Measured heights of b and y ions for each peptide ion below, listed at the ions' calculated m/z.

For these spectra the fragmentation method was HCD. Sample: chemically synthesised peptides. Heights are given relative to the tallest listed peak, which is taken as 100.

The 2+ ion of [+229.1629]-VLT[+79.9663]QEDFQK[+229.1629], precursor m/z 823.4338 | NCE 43
329.239	100 b1
376.276	49 y1
442.323	30 b2
504.334	20 y2
651.403	35 y3
766.430	10 y4
895.472	6 y5
1023.531	3 y6

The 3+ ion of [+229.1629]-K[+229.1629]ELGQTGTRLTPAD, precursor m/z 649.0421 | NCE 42
134.045	5 y1
205.082	11 y2
294.218	18 b1++
302.135	73 y3
358.739	100 b2++
403.182	9 y4
415.281	29 b3++
443.792	26 b4++
507.821	41 b5++
558.345	24 b6++
586.856	26 b7++
587.428	7 b1
637.379	26 b8++
715.430	7 b9++
716.471	13 b2
773.415	4 y7
830.437	13 y8
931.484	14 y9
1014.635	4 b5
1116.564	15 y11
1229.648	12 y12

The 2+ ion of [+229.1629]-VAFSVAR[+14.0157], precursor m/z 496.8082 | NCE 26
189.135	100 y1
329.239	66 b1
400.276	23 b2
446.272	8 y4
547.344	17 b3
593.341	20 y5
634.376	31 b4
664.378	67 y6
733.445	53 b5
804.482	79 b6

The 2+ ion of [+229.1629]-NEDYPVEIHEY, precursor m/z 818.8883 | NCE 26
311.124	2 y2
344.213	1 b1
448.183	47 y3
473.256	3 b2
561.267	13 y4
588.283	31 b3
663.830	58 b9++
690.309	5 y5
728.351	87 b10++
751.346	37 b4
848.399	3 b5
886.430	8 y7
947.467	24 b6
1049.494	12 y8
1076.510	86 b7
1189.594	100 b8
1326.653	2 b9

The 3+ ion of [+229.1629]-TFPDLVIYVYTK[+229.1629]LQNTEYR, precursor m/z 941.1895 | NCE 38
175.119	41 y1
331.218	59 b1
338.182	40 y2
478.286	54 b2
568.273	6 y4
682.315	8 y5
690.366	100 b4
772.917	14 y10++
803.450	75 b5
810.374	13 y6
822.451	13 y11++
902.518	73 b6
903.983	16 y12++
923.458	24 y7
950.055	6 b12++
960.525	14 y13++
1006.597	5 b13++
1015.603	32 b7
1066.601	10 y15++
1172.641	19 y17++
1178.666	16 b8
1242.693	5 b17++
1246.175	6 y18++
1277.734	8 b9
1280.716	16 y8
1381.764	22 y9
1544.827	29 y10
1643.895	16 y11
1920.043	8 y13

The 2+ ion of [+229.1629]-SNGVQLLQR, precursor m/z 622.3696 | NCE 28
175.119	100 y1
303.178	12 y2
317.202	35 b1
416.262	10 y3
431.245	21 b2
488.267	19 b3
529.346	9 y4
587.335	53 b4
657.404	21 y5
715.394	75 b5
813.494	19 y7
828.478	67 b6
927.537	25 y8
941.562	49 b7
1069.620	44 b8

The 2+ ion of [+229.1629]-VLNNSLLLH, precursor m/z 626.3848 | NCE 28
156.077	100 y1
269.161	20 y2
329.239	2 b1
382.245	5 y3
442.323	2 b2
556.366	1 b3
670.409	3 b4
757.441	10 b5
870.525	23 b6
923.531	1 y8
983.609	35 b7
1096.693	44 b8

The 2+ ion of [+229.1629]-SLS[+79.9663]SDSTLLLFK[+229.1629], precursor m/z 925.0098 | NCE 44
317.202	100 b1
376.276	89 y1
430.286	30 b2
523.344	58 y2
597.285	5 b3
636.428	37 y3
749.512	22 y4
862.596	9 y5
1050.676	9 y7

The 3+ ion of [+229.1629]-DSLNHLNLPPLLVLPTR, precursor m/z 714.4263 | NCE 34
175.119	2 y1
345.197	1 b1
373.219	4 y3
398.711	53 b5++
432.229	1 b2
454.800	5 y8++
455.253	27 b6++
486.303	5 y4
503.326	46 y9++
512.275	100 b7++
545.313	3 b3
568.817	39 b8++
585.372	6 y5
617.343	4 b9++
659.356	32 b4
698.456	7 y6
722.411	1 b11++
778.954	2 b12++
796.415	10 b5
811.540	3 y7
908.593	25 y8
1005.646	71 y9
1023.542	8 b7
1118.730	8 y10
1136.626	11 b8
1232.772	16 y11
1345.857	3 y12

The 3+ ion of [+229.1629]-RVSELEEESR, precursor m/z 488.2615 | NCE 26
175.119	19 y1
193.639	2 b1++
243.174	1 b2++
262.151	71 y2
286.690	2 b3++
351.211	12 b4++
391.194	9 y3
407.753	5 b5++
472.274	14 b6++
520.236	16 y4
536.795	22 b7++
601.317	100 b8++
644.833	13 b9++
649.279	13 y5
762.363	9 y6
891.405	2 y7
978.437	2 y8

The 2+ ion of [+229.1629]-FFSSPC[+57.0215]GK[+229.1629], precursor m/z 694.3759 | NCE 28
345.694	3 y4++
376.276	7 y1
377.239	62 b1
433.297	11 y2
524.307	36 b2
593.328	7 y3
611.339	31 b3
690.381	100 y4
698.371	65 b4
777.413	28 y5
864.445	36 y6
955.455	5 b6
1011.513	36 y7

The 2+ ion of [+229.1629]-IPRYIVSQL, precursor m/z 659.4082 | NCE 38
132.102	10 y1
260.160	12 y2
343.254	100 b1
347.193	12 y3
380.239	12 b4++
436.781	24 b5++
440.307	1 b2
446.261	2 y4
486.316	31 b6++
529.832	37 b7++
593.861	62 b8++
596.408	5 b3
759.471	4 b4
872.556	8 b5
878.509	2 y7
971.624	13 b6
975.562	88 y8
1058.656	11 b7
1186.715	3 b8